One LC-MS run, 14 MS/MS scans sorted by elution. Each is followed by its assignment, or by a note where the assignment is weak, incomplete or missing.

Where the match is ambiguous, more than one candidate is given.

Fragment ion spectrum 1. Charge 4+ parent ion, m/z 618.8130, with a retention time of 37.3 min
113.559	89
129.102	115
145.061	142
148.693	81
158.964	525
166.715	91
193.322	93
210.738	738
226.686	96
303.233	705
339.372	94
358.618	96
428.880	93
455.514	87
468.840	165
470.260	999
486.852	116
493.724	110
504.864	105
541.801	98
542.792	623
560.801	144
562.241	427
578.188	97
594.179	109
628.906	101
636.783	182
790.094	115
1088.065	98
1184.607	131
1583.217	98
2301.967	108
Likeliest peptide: SGQSIM[+15.9949]KPIYNHETGLLDPPEK picked at isotope +2 (toss-up, 60%)
Fragment assignments: y(4) (470.260), b(2) +SG (145.061), y(1)-H2O (129.102)

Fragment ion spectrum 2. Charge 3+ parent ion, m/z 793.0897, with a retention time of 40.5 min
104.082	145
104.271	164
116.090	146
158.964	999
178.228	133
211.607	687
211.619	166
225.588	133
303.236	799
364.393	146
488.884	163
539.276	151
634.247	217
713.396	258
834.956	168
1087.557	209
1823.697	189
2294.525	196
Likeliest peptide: IVAYHEVGHALVGAVM[+15.9949]PGGGQVAK picked at isotope +1 (toss-up, 60%)
Fragment assignments: y(8) (713.396), y(12) (1087.557), b(10)++ (539.276)

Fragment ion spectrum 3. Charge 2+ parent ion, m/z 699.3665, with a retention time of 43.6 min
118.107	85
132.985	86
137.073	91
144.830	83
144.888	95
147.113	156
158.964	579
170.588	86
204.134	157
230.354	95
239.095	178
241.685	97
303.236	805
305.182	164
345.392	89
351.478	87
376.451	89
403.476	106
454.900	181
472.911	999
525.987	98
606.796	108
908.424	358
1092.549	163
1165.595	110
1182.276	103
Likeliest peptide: VRDFQFDLATGK picked at isotope +1 (very likely, 90%)
Fragment assignments: y(1) +K (147.113), y(2) +G (204.134), y(3) +T (305.182), b(7) (908.424), b(9) +LA (1092.549)

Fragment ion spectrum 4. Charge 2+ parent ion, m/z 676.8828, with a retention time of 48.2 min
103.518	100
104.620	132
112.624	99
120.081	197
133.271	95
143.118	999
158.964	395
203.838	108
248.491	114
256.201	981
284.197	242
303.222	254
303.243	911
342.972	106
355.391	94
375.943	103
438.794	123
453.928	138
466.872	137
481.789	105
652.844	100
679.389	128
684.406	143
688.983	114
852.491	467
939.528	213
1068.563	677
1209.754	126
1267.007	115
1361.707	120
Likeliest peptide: ILDASHRDLRR picked at isotope +1 (toss-up, 60%)
Fragment assignments: y(6) (852.491), y(7) +S (939.528)

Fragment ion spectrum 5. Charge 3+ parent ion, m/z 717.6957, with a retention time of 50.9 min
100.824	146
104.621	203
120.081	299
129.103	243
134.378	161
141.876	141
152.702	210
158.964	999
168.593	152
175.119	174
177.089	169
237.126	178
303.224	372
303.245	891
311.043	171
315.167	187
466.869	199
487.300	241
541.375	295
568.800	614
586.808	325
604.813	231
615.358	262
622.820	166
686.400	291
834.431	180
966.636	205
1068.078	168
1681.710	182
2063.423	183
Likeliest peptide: DKAPSAQETFLQM[+15.9949]AQAAGLR picked at isotope +2 (very likely, 90%)
Fragment assignments: y(1) +R (175.119), y(5) (487.300), y(6) +Q (615.358), y(7) +A (686.400), b(3) +DKA (315.167), imm(F) (120.081)

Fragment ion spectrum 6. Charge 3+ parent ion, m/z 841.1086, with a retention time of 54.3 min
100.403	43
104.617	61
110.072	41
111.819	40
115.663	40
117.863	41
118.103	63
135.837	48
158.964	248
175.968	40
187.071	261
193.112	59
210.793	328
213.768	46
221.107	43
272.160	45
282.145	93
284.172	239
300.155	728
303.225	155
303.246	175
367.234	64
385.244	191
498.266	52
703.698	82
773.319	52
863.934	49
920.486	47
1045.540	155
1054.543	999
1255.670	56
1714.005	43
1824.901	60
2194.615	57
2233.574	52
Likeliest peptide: EGLIPATLYGHNGAESISLVVDHK picked at isotope +1 (toss-up, 60%)
Fragment assignments: y(2) +HK (284.172), y(4) +VD (498.266), y(20)++ (1054.543), b(2) +EG (187.071), b(3) +L (300.155), y(20)-H2O++ (1045.540), b(3)-H2O (282.145), a(3) (272.160), imm(H) (110.072)

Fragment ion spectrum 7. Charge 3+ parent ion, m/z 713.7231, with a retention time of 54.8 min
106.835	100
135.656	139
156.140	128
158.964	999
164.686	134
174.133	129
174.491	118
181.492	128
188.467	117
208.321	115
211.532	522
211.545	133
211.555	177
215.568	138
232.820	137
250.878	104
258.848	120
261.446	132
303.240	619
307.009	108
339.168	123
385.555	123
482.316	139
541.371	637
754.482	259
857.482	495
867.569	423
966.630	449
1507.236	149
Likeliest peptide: ESKNPEMQEVVINVPLAIK picked at isotope +1 (toss-up, 60%)
Fragment assignments: y(5) (541.371), y(7) +NV (754.482), y(8) +I (867.569), y(9) +V (966.630)

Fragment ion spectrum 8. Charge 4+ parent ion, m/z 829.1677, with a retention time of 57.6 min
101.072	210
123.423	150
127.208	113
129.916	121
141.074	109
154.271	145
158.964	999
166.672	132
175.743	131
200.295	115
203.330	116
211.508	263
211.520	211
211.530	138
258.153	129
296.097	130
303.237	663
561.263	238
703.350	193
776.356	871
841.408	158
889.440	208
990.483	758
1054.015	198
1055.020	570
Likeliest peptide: FPEQHYGEIVQHITLGEQLTTLSQAEADR picked at isotope +3 (toss-up, 60%)
Fragment assignments: y(5) (561.263), y(7) +SQ (776.356), y(8) +L (889.440), y(9) +T (990.483), b(18)++ (1054.015), imm(Q) (101.072)

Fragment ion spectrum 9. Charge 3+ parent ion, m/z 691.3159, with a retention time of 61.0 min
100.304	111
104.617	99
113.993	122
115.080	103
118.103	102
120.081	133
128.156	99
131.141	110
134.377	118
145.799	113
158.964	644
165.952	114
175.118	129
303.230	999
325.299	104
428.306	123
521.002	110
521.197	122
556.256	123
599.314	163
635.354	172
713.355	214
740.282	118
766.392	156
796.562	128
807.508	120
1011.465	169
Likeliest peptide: DRDLVNEM[+15.9949]ADEMAEIFR picked at isotope +2 (very likely, 85%)
Fragment assignments: y(1) +R (175.118), y(5) (635.354), y(6) +M (766.392), b(5) (599.314), b(6) +N (713.355), imm(F) (120.081)

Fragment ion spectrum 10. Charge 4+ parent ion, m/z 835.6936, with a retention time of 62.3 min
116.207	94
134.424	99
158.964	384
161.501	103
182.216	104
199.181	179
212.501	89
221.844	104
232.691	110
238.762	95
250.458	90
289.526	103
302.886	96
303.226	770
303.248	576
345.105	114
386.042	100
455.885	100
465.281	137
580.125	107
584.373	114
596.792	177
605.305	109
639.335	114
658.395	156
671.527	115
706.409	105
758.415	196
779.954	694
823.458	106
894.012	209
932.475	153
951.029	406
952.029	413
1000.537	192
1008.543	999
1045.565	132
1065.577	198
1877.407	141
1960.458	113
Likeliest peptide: none found

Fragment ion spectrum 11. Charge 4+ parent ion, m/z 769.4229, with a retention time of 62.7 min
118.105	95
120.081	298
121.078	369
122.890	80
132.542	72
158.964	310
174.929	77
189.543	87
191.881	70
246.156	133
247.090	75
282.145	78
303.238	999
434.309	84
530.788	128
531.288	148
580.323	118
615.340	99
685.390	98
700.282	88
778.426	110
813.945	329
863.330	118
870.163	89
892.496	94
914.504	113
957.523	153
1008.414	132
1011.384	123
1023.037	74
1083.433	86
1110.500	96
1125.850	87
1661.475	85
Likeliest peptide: LNHHLAGLFGVSSLAWAGHLVHVAIPEAR picked at isotope +2 (very likely, 90%)
Fragment assignments: y(2) +AR (246.156), y(8) (892.496), y(13)++ (685.390), y(14)++ +W (778.426), y(15)++ +A (813.945), y(18)++ +SSL (957.523), b(5) (615.340), b(10)++ (530.788), b(11)++ +V (580.323), imm(F) (120.081), b(10)++ iso1 (531.288)

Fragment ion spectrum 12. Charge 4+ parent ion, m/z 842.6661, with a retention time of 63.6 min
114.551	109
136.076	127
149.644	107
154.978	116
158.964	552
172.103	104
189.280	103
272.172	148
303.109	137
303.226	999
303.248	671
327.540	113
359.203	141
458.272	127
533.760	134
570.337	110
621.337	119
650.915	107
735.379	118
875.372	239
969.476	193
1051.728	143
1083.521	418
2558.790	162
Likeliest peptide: AAEYMTHAPLGSLNSVGGVITDVNSFNYVSPR picked at isotope +1 (very likely, 90%)
Fragment assignments: y(2) +PR (272.172), y(3) +S (359.203), y(4) +V (458.272), y(5) +Y (621.337), y(6) +N (735.379), y(8) +SF (969.476), y(9) +N (1083.521), b(8) (875.372), imm(Y) (136.076)

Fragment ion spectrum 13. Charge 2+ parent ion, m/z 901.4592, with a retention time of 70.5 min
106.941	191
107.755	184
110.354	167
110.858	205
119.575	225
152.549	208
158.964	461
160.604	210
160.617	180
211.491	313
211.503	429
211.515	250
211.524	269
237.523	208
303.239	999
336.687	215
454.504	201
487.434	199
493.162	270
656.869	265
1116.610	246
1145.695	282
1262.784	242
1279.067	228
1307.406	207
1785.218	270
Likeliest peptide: TEM[+15.9949]DYLVLENFVLAK picked at isotope +1 (toss-up, 60%)
Fragment assignments: y(10) (1145.695), b(4) (493.162)

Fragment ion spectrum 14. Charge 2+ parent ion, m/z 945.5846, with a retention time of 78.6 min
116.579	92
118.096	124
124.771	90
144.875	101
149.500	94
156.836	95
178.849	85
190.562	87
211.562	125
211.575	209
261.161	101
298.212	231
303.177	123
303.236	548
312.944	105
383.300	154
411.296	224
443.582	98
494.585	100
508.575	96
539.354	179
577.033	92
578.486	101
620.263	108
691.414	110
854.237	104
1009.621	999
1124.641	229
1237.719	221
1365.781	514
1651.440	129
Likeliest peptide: LALLLGAIDPGLGGIVIAGR picked at isotope +1 (very likely, 90%)
Fragment assignments: y(3) +AGR (303.177), y(11) (1009.621), y(12) +D (1124.641), y(13) +I (1237.719), y(15) +GA (1365.781), b(3) +LAL (298.212), b(4) +L (411.296), a(4) (383.300)

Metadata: Sample source (organism): Synechocystis sp. PCC 6803. The study examines how chlorophyll synthase (ChlG) associates with Ycf39 and the high-light-inducible proteins HliC and HliD during photosystem II biogenesis in Synechocystis. FLAG-tagged ChlG complexes were pulled down from thylakoid membranes and quantified by mass spectrometry against 15N-labelled artificial protein standards. The deposited runs are two replicate pulldowns from the HliC knock-out strain after a shift to high light. Sample details: strain: FLAG-ChlG/ΔchlG/ΔhliC; genotype: FLAG-tagged ChlG, chlG deletion, hliC knockout; material: thylakoid membranes; treatment: high light (300 µmol photons m-2 s-1); time: 2 h high light; medium: BG11; extract: anti-FLAG pulldown of FLAG-ChlG complexes. The protease used was trypsin. Instrument used: Q Exactive HF.